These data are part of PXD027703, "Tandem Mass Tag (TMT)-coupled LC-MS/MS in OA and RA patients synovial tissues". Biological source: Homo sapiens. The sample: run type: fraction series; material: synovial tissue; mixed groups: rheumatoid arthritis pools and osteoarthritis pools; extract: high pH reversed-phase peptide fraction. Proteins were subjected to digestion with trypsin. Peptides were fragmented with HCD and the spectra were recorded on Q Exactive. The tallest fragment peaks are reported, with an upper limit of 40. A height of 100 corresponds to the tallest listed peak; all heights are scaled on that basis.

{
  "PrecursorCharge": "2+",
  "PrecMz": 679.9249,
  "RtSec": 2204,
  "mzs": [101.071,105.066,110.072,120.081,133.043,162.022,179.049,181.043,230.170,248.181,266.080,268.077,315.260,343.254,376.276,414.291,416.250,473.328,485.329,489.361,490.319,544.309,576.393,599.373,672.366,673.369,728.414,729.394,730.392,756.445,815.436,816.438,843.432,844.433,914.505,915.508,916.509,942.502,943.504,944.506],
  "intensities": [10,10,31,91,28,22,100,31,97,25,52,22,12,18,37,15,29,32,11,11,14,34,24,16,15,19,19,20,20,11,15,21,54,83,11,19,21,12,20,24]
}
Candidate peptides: {"(+229.16)-IFLGPEPK(+229.16)": "70%", "none of these": "30%"}
Fragment assignments:
230.170: intact tag
120.081: imm. F
376.276: y1
473.328: y2
343.254: b1
490.319: b2
315.260: a1
756.445: y5